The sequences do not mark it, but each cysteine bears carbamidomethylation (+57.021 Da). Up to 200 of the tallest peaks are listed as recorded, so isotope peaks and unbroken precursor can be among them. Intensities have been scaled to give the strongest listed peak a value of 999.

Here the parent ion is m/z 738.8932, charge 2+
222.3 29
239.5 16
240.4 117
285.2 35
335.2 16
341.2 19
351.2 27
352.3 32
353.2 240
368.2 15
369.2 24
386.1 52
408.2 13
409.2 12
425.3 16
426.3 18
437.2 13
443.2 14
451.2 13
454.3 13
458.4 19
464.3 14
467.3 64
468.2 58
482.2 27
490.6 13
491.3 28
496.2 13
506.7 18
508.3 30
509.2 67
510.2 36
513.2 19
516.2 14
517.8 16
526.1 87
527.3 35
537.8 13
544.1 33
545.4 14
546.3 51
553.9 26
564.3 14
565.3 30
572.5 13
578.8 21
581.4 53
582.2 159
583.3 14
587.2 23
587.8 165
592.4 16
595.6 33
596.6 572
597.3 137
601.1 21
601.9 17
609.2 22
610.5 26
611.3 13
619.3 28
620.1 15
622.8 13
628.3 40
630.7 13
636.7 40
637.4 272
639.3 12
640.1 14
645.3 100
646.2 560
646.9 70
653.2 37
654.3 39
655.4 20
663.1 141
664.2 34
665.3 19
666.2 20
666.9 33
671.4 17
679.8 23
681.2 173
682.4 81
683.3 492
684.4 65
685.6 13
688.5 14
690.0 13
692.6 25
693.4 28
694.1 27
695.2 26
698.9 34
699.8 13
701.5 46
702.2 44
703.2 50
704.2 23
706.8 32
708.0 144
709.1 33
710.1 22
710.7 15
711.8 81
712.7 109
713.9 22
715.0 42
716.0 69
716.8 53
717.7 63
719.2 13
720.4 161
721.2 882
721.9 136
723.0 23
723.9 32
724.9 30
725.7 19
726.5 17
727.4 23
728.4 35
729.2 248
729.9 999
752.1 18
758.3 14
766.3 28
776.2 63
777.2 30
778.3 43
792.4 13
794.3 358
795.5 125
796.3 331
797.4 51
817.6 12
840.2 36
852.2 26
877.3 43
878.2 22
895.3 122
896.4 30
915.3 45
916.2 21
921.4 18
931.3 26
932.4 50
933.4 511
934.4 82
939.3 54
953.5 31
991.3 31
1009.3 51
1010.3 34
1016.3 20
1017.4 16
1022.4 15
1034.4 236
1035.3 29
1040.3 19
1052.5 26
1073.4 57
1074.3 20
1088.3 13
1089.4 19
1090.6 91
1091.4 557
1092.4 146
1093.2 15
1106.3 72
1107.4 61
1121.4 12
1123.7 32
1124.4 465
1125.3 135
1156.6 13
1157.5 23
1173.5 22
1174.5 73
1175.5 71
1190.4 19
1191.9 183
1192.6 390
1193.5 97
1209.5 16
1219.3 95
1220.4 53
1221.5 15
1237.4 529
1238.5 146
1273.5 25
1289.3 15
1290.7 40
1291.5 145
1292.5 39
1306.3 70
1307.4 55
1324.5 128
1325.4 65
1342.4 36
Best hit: GQVTGTHLTNDISK(+6.02)
Est. probability: 0.99
Modifications: a heavy SILAC label on K14 | Chemical formula: C55[13C]6H103N19O23 | Explained intensity: 60% | From protein: Sterol-4-alpha-carboxylate 3-dehydrogenase, decarboxylating (Nsdhl, Q9R1J0)
Fragment matches:
- 353.2: y3
- 582.2: y5
- 683.3: y6
- 796.3: y7
- 933.4: y8
- 1034.4: y9
- 1091.4: y10
- 1192.6: y11
- 596.6: y11^2
- 1291.5: y12
- 646.2: y12^2
- 386.1: b4
- 544.1: b6
- 681.2: b7
- 794.3: b8
- 895.3: b9
- 1009.3: b10
- 1124.4: b11
- 1237.4: b12
- 1324.5: b13
- 666.2: y6-17
- 915.3: y8-18
- 1073.4: y10-18
- 1174.5: y11-18
- 587.8: y11-18^2
- 1273.5: y12-18
- 637.4: y12-18^2
- 369.2: b4-17
- 526.1: b6-18
- 776.2: b8-18
- 877.3: b9-18
- 991.3: b10-18
- 1106.3: b11-18
- 663.1: b7-18 or b13^2
- 729.9: parent-18^2
- 583.3: y5 isotope
- 682.4: b7 isotope
- 684.4: y6 isotope
- 795.5: b8 isotope
- 797.4: y7 isotope
- 896.4: b9 isotope
- 916.2: y8-18 isotope
- 934.4: y8 isotope
- 1010.3: b10 isotope
- 1035.3: y9 isotope
- 1074.3: y10-18 isotope
- 1092.4: y10 isotope
- 1125.3: b11 isotope
- 1193.5: y11 isotope
- 1238.5: b12 isotope
- 1292.5: y12 isotope
- 1325.4: b13 isotope

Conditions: Organism of origin: Mus musculus. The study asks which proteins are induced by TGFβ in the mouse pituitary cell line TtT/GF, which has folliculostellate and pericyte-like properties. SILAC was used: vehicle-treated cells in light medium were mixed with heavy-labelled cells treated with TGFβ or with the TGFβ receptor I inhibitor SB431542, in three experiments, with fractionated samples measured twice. TtT/GF cells SILAC-labelled (light Arg/Lys vs 13C6 Arg/Lys); vehicle (light) mixed with TGFβ or SB431542 (heavy) samples; proteins fractionated into about 24 fractions; LC-MS/MS on LTQ Orbitrap. Digestion enzyme: trypsin. Recorded on LTQ Orbitrap. Fragment m/z values are accurate only to about 0.5.